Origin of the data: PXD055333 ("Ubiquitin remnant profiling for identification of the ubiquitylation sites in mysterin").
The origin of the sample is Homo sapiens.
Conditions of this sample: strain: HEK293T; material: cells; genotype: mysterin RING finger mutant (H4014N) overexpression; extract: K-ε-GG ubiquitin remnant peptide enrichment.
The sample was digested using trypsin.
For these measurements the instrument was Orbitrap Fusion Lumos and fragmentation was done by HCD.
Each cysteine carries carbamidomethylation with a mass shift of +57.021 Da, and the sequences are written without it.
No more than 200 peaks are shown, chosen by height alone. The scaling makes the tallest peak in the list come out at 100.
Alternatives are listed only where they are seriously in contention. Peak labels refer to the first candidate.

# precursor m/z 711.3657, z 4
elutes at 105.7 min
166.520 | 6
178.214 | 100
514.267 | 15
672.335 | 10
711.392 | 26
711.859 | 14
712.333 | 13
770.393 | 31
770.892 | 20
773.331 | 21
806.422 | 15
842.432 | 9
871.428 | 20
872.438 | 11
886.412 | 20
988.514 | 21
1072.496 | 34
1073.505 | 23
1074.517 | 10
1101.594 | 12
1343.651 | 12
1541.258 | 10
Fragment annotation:
  672.34 y11++
  770.39 y13++
  770.89 y13++ isotope
  773.33 y6
  842.43 b6-NH3
  871.43 y15++
  886.41 y7
  988.51 b7
  1072.50 y8
  1073.51 y8 isotope
  1074.52 y8 2nd isotope
  1101.59 b8
  1343.65 y11
Likeliest peptide: QK(gg)VFLEELMAPVASIWLSQDMHR (90%)
Chemical formula: C127H200N34O36S2
Bonds covered: 7 of 22
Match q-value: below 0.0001
Taxon: Homo sapiens
Residues whose order the peaks leave open: Q1-E7, M9-A10, P11-V12, A13-I15, S18-R23